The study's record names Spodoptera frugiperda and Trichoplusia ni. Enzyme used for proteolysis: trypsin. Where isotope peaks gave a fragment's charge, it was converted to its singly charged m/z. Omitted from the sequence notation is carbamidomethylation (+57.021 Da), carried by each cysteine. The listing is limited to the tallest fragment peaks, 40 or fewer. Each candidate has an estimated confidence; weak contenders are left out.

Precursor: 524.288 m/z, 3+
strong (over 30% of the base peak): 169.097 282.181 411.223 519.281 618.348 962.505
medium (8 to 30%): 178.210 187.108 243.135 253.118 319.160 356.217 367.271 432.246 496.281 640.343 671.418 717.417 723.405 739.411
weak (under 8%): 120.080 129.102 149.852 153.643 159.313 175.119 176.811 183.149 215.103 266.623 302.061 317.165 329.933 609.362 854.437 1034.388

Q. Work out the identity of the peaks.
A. 618.348 is y6, 519.281 is y5, 282.181 is internal PAL, 169.097 is internal PA, 962.505 is y10, 717.417 is y7, 319.160 is y3, 496.281 is b5, 723.405 is b8, 432.246 is y4, 187.108 is a2, 609.362 is b6, 854.437 is b9, 215.103 is b2, 129.102 is y1-H2O

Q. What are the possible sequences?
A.
1. VDPALIGGMVVSIGDK | secure, 99%

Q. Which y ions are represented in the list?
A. y3, y4, y5, y6, y7 and y10.